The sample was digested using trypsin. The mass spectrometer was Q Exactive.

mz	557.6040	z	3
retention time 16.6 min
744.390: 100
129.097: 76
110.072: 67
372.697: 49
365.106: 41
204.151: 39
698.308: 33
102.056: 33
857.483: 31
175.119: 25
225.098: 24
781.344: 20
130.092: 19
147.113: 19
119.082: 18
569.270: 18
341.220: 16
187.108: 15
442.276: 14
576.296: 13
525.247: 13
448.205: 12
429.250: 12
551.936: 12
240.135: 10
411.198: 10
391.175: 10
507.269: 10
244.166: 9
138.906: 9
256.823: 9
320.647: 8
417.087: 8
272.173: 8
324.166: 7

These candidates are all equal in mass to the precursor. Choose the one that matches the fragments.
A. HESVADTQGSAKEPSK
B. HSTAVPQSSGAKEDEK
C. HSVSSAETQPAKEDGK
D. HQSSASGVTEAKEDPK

Select C (HSVSSAETQPAKEDGK). Counting the matched b and y ions gives 1 for A, 4 for B, 10 for C and 2 for D.

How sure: 99%
Interpreted peaks: 102.056 is E immonium, 110.072 is H immonium, 147.113 is y1, 187.108 is y2-NH3, 225.098 is b2, 324.166 is b3, 372.697 is y7²⁺, 391.175 is b8-H2O²⁺, 411.198 is b4, 448.205 is y4, 551.936 is precursor-NH3³⁺, 569.270 is b6, 576.296 is y5, 698.308 is b7, 744.390 is y7, 781.344 is b8-H2O